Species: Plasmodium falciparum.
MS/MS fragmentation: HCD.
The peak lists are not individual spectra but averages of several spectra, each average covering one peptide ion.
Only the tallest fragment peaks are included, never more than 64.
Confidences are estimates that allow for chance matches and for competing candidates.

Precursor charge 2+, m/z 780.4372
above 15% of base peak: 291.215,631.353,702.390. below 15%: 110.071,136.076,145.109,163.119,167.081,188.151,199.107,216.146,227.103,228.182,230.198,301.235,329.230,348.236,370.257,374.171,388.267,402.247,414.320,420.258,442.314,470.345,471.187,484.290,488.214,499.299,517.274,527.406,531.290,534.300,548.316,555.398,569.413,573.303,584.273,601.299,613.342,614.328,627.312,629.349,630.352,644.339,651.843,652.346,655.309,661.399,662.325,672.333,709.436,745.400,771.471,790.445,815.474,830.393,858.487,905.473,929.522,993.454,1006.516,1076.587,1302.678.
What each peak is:
m/z 291.215: y1
m/z 420.258: y2
m/z 534.300: y3
m/z 702.390: y5
m/z 815.474: y6
m/z 1076.587: y8
m/z 1302.678: y10
m/z 651.843: y10^2+
m/z 484.290: b3
m/z 631.353: b4
m/z 745.400: b5
m/z 858.487: b6
m/z 929.522: b7
m/z 402.247: y2-H2O
m/z 517.274: y3-NH3
m/z 614.328: y4-NH3
m/z 613.342: b4-H2O
m/z 230.198: a1
m/z 199.107: int. PE-CO
m/z 227.103: int. PE
m/z 374.171: int. PEF
m/z 488.214: int. PEFN
m/z 601.299: int. PEFNL
m/z 672.333: int. PEFNLA
m/z 145.109: cleaved tag
m/z 652.346: y10^2+ M+1
Rank 1: [iTRAQ4plex]-IPEFNLAPNEK[iTRAQ4plex]
Reliability: 99%
Mods: an iTRAQ 4-plex tag on the N-terminus and an iTRAQ 4-plex tag on K11 | Molecular formula: C66[13C]6H114N16[15N]2O20 | Monoisotopic mass: 1558.8599 Da | Intensity explained: 70% | Bonds covered: 9 of 10 | Residues whose order the peaks leave open: P2-E3